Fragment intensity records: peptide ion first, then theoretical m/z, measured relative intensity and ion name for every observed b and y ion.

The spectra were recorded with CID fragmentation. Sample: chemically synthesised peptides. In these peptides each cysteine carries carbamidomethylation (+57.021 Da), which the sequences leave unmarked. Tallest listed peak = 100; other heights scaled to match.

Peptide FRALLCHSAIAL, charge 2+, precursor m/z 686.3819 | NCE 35
    203.139,1 [y_2]
    304.177,1 [b_2]
    306.179,1 [y_6(2+)]
    316.223,1 [y_3]
    375.214,1 [b_3]
    381.210,1 [b_6(2+)]
    386.195,1 [y_7(2+)]
    387.260,1 [y_4]
    449.739,3 [b_7(2+)]
    474.292,1 [y_5]
    488.298,2 [b_4]
    493.255,11 [b_8(2+)]
    499.279,1 [y_9(2+)]
    528.774,51 [b_9(2+)]
    585.316,90 [b_10(2+)]
    601.382,5 [b_5]
    611.351,8 [y_6]
    620.835,100 [b_11(2+)]
    761.413,4 [b_6]
    771.382,2 [y_7]
    884.466,1 [y_8]
    898.472,7 [b_7]
    985.504,2 [b_8]
    997.550,1 [y_9]
    1056.541,4 [b_9]
    1068.587,1 [y_10]
    1169.625,1 [b_10]
    1224.688,1 [y_11]
    1240.662,1 [b_11]

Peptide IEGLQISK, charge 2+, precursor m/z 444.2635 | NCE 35
    147.113,1 [y_1]
    234.145,3 [y_2]
    243.134,35 [b_2]
    300.155,2 [b_3]
    347.229,2 [y_3]
    387.721,1 [y_7(2+)]
    413.239,2 [b_4]
    475.287,4 [y_4]
    541.298,1 [b_5]
    588.372,2 [y_5]
    645.393,100 [y_6]
    654.382,2 [b_6]
    741.414,1 [b_7]
    774.436,15 [y_7]

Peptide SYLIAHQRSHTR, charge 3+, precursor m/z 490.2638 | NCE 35
    175.119,1 [y_1]
    207.116,1 [y_3(2+)]
    250.632,1 [y_4(2+)]
    251.103,13 [b_2]
    276.167,1 [y_2]
    328.683,1 [y_5(2+)]
    343.187,1 [b_6(2+)]
    364.187,9 [b_3]
    392.712,6 [y_6(2+)]
    407.216,24 [b_7(2+)]
    413.226,1 [y_3]
    461.242,16 [y_7(2+)]
    477.271,2 [b_4]
    485.267,1 [b_8(2+)]
    496.760,9 [y_8(2+)]
    500.258,1 [y_4]
    528.783,1 [b_9(2+)]
    548.308,1 [b_5]
    553.302,60 [y_9(2+)]
    597.312,1 [b_10(2+)]
    609.844,100 [y_10(2+)]
    647.836,1 [b_11(2+)]
    685.367,1 [b_6]
    691.376,2 [y_11(2+)]
    784.417,1 [y_6]
    813.425,1 [b_7]
    969.526,1 [b_8]
    1056.558,1 [b_9]

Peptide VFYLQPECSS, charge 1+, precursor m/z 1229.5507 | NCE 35
    353.113,2 [y_3]
    410.207,3 [b_3]
    482.155,1 [y_4]
    523.292,3 [b_4]
    579.208,100 [y_5]
    651.350,11 [b_5]
    707.266,11 [y_6]
    748.403,1 [b_6]
    820.351,5 [y_7]
    877.445,5 [b_7]
    983.414,10 [y_8]
    1037.476,15 [b_8]
    1124.508,22 [b_9]
    1130.482,1 [y_9]

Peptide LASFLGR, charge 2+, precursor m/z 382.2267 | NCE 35
    175.119,1 [y_1]
    185.128,36 [b_2]
    232.140,6 [y_2]
    272.160,6 [b_3]
    290.166,4 [y_5(2+)]
    325.685,1 [y_6(2+)]
    345.224,9 [y_3]
    419.229,2 [b_4]
    492.293,9 [y_4]
    532.313,3 [b_5]
    579.325,100 [y_5]
    589.334,1 [b_6]
    650.362,6 [y_6]

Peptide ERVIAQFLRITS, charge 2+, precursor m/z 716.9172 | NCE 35
    207.098,1 [y_2]
    286.151,5 [b_2]
    320.182,1 [y_3]
    349.203,1 [b_6(2+)]
    385.219,2 [b_3]
    422.737,1 [b_7(2+)]
    468.269,1 [y_8(2+)]
    476.283,3 [y_4]
    479.279,1 [b_8(2+)]
    498.303,10 [b_4]
    557.330,27 [b_9(2+)]
    569.341,6 [b_5]
    574.345,1 [y_10(2+)]
    589.367,6 [y_5]
    613.872,6 [b_10(2+)]
    652.396,100 [y_11(2+)]
    664.396,19 [b_11(2+)]
    697.399,8 [b_6]
    736.435,4 [y_6]
    844.468,6 [b_7]
    864.494,6 [y_7]
    935.531,10 [y_8]
    957.552,6 [b_8]
    1048.615,9 [y_9]
    1113.653,1 [b_9]
    1147.683,16 [y_10]

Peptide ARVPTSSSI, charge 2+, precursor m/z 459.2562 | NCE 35
    132.102,6 [y_1]
    219.134,38 [y_2]
    228.146,15 [b_2]
    263.161,1 [b_5(2+)]
    306.166,12 [y_3]
    327.214,42 [b_3]
    350.193,5 [b_7(2+)]
    393.198,8 [y_4]
    393.709,80 [b_8(2+)]
    423.738,10 [y_8(2+)]
    424.267,2 [b_4]
    494.246,2 [y_5]
    525.314,24 [b_5]
    591.298,36 [y_6]
    612.346,31 [b_6]
    690.367,23 [y_7]
    699.378,60 [b_7]
    786.410,100 [b_8]
    846.468,1 [y_8]

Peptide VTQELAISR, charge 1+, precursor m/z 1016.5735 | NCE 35
    329.182,2 [b_3]
    375.235,5 [y_3]
    446.272,9 [y_4]
    458.225,11 [b_4]
    559.356,100 [y_5]
    571.309,11 [b_5]
    642.346,36 [b_6]
    688.399,9 [y_6]
    755.430,12 [b_7]
    816.457,10 [y_7]
    842.462,3 [b_8]
    917.505,7 [y_8]

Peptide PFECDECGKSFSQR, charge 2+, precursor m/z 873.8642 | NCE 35
    245.128,2 [b_2]
    303.178,3 [y_2]
    374.171,15 [b_3]
    390.210,17 [y_3]
    405.217,8 [y_7(2+)]
    485.232,2 [y_8(2+)]
    534.202,13 [b_4]
    537.278,27 [y_4]
    549.753,5 [y_9(2+)]
    562.213,1 [b_9(2+)]
    605.729,1 [b_10(2+)]
    607.267,6 [y_10(2+)]
    624.310,100 [y_5]
    649.229,45 [b_5]
    679.263,3 [b_11(2+)]
    687.282,34 [y_11(2+)]
    722.779,1 [b_12(2+)]
    752.405,71 [y_6]
    778.271,11 [b_6]
    786.808,1 [b_13(2+)]
    809.426,53 [y_7]
    825.338,53 [y_13(2+)]
    938.302,8 [b_7]
    969.457,61 [y_8]
    995.323,5 [b_8]
    1098.500,78 [y_9]
    1123.418,40 [b_9]
    1210.450,8 [b_10]
    1213.527,33 [y_10]
    1357.519,13 [b_11]
    1373.557,33 [y_11]
    1444.551,4 [b_12]
    1502.600,15 [y_12]
    1572.609,8 [b_13]
    1649.668,2 [y_13]

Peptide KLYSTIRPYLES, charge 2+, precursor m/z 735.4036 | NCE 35
    235.092,1 [y_2]
    242.186,4 [b_2]
    348.177,1 [y_3]
    405.250,5 [b_3]
    431.761,1 [b_7(2+)]
    439.243,1 [y_7(2+)]
    480.287,1 [b_8(2+)]
    492.282,3 [b_4]
    511.240,1 [y_4]
    533.282,1 [y_9(2+)]
    561.819,5 [b_9(2+)]
    593.329,5 [b_5]
    608.293,25 [y_5]
    614.814,1 [y_10(2+)]
    618.361,20 [b_10(2+)]
    671.356,4 [y_11(2+)]
    682.882,100 [b_11(2+)]
    706.413,15 [b_6]
    764.394,23 [y_6]
    862.515,43 [b_7]
    877.478,19 [y_7]
    959.567,1 [b_8]
    978.525,20 [y_8]
    1065.557,39 [y_9]
    1122.631,5 [b_9]
    1228.621,71 [y_10]
    1235.715,9 [b_10]
    1341.705,39 [y_11]
    1364.757,1 [b_11]

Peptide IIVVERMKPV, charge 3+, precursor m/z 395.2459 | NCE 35
    172.121,1 [y_3(2+)]
    215.139,1 [y_2]
    227.175,9 [b_2]
    315.691,1 [y_5(2+)]
    326.244,1 [b_3]
    343.234,1 [y_3]
    380.213,1 [y_6(2+)]
    421.252,1 [b_7(2+)]
    425.312,1 [b_4]
    429.747,4 [y_7(2+)]
    474.274,1 [y_4]
    479.281,100 [y_8(2+)]
    485.299,1 [b_8(2+)]
    533.826,1 [b_9(2+)]
    535.823,14 [y_9(2+)]
    554.355,1 [b_5]
    630.376,1 [y_5]
    759.418,1 [y_6]
    841.496,1 [b_7]
    858.487,1 [y_7]

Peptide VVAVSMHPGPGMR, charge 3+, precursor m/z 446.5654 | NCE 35
    175.119,1 [y_1]
    182.094,1 [y_3(2+)]
    199.144,9 [b_2]
    259.131,1 [y_5(2+)]
    270.181,2 [b_3]
    306.159,1 [y_2]
    307.658,1 [y_6(2+)]
    362.694,1 [b_7(2+)]
    363.181,1 [y_3]
    369.250,1 [b_4]
    376.187,1 [y_7(2+)]
    411.221,1 [b_8(2+)]
    441.707,1 [y_8(2+)]
    456.282,1 [b_5]
    460.234,1 [y_4]
    485.223,6 [y_9(2+)]
    488.258,1 [b_10(2+)]
    516.768,1 [b_11(2+)]
    534.758,8 [y_10(2+)]
    570.276,100 [y_11(2+)]
    582.289,1 [b_12(2+)]
    587.322,1 [b_6]
    614.308,1 [y_6]
    619.810,4 [y_12(2+)]
    724.381,1 [b_7]
    751.367,1 [y_7]
    821.434,1 [b_8]
    969.439,1 [y_9]

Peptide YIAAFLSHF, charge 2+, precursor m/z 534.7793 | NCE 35
    166.086,2 [y_1]
    252.134,1 [y_4(2+)]
    277.155,34 [b_2]
    303.145,5 [y_2]
    325.668,1 [y_5(2+)]
    348.192,12 [b_3]
    390.177,10 [y_3]
    396.706,1 [y_7(2+)]
    419.229,9 [b_4]
    452.240,10 [b_8(2+)]
    453.248,2 [y_8(2+)]
    503.261,14 [y_4]
    566.297,7 [b_5]
    650.330,20 [y_5]
    679.381,6 [b_6]
    721.367,16 [y_6]
    766.413,2 [b_7]
    792.404,100 [y_7]
    903.472,8 [b_8]
    905.488,1 [y_8]

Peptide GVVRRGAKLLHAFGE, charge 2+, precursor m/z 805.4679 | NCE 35
    256.166,1 [b_3]
    348.717,1 [b_7(2+)]
    352.150,2 [y_3]
    412.267,10 [b_4]
    423.187,3 [y_4]
    469.306,5 [b_9(2+)]
    493.277,3 [y_9(2+)]
    560.246,28 [y_5]
    568.368,17 [b_5]
    594.378,39 [b_11(2+)]
    625.389,5 [b_6]
    629.896,42 [b_12(2+)]
    673.330,20 [y_6]
    677.889,7 [y_12(2+)]
    696.426,13 [b_7]
    703.431,39 [b_13(2+)]
    727.423,7 [y_13(2+)]
    731.941,100 [b_14(2+)]
    786.414,11 [y_7]
    824.521,10 [b_8]
    914.509,9 [y_8]
    937.605,10 [b_9]
    985.547,7 [y_9]
    1042.568,22 [y_10]
    1050.689,17 [b_10]
    1187.748,1 [b_11]
    1198.669,16 [y_11]
    1258.786,1 [b_12]
    1354.770,1 [y_12]
    1453.839,1 [y_13]
    1462.875,1 [b_14]